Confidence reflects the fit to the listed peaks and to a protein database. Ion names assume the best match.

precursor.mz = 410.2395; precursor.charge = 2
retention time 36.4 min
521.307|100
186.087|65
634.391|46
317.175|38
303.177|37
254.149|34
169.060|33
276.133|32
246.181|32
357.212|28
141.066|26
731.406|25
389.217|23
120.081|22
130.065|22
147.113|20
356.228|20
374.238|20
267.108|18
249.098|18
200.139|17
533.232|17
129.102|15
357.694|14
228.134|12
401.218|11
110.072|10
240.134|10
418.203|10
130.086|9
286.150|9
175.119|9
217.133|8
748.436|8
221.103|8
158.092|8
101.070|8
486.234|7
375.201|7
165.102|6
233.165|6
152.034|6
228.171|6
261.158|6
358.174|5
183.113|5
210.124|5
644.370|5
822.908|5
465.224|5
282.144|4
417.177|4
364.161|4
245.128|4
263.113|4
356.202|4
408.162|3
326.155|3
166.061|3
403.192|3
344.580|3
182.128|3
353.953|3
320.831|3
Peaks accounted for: 101.070 is immonium Q; 120.081 is immonium F; 129.102 is y1-H2O; 130.086 is y1-NH3; 147.113 is y1; 158.092 is a2; 169.060 is b2-NH3; 186.087 is b2; 200.139 is internal-NI-CO; 228.134 is internal-NI; 228.171 is y2-H2O; 246.181 is y2; 261.158 is y4++; 276.133 is internal-FQ; 282.144 is b3-NH3; 356.228 is y3-H2O; 357.212 is y3-NH3; 374.238 is y3; 375.201 is internal-NIF; 389.217 is internal-IFQ; 521.307 is y4; 634.391 is y5; 731.406 is y6-NH3; 748.436 is y6
What it could be:
  ANIFQVK (confident, 99%)
Mods: none | Chemical formula: C38H62N10O10 | Matched intensity: 59% | Measured neutral mass: 818.464 Da | Residues whose order the peaks leave open: none

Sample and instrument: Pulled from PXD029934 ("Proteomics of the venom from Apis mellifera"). The sample comes from Apis mellifera. The sample: material: crude venom. The peptides result from digestion with trypsin. The mass spectrometer used for acquisition was Q Exactive HF-X.